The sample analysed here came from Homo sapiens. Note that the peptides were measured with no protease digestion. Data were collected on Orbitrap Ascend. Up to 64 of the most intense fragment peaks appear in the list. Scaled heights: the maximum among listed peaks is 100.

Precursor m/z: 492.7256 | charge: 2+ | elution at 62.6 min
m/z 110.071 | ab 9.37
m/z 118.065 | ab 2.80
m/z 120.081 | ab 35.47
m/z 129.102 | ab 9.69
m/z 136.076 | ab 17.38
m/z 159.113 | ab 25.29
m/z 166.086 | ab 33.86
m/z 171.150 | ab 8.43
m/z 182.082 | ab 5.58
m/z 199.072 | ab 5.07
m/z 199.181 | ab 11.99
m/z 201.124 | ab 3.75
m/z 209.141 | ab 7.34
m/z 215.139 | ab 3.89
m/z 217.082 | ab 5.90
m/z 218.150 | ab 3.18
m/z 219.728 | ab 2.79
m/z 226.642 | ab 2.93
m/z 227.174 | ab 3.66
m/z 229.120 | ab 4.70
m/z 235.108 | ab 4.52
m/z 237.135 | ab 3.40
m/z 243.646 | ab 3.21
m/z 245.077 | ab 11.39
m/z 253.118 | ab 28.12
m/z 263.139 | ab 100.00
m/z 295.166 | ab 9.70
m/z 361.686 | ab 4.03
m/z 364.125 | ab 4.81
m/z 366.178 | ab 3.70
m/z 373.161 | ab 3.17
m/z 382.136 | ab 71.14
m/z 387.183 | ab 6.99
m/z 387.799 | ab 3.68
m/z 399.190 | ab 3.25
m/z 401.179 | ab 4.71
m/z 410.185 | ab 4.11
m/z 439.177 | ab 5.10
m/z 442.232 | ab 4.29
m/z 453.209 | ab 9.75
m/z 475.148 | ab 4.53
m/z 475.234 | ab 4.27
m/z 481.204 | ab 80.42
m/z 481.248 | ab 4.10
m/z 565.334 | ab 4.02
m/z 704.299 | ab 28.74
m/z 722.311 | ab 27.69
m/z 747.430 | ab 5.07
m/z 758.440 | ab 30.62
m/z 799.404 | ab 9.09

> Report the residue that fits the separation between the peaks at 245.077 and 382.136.
Measured gap 137.059 versus residue mass 137.059: a match to histidine (H).

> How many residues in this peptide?
Peptide length = 9 residues.

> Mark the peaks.
y1 +F 166.086; y2 +P 263.139; b2 +DE 245.077; b3 +H 382.136; b4 +V 481.204; b7 +PGS 722.311; b8^2 +P 410.185; y7-18^2 361.686; b3-18 364.125; b7-18 704.299; b8-18^2 401.179; a2 217.082; a4 453.209; int HV-28 209.141; int HV 237.135; int EHV 366.178; immonium H 110.071; immonium F 120.081

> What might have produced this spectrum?
DEHVPGSPF
Estimated confidence: 99%
Could also be: none

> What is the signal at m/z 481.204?
The ion at m/z 481.204 is b4, corresponding to the first 4 residues (DEHV), charge 1+.

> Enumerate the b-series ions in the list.
b2, b3, b4, b7 and b8.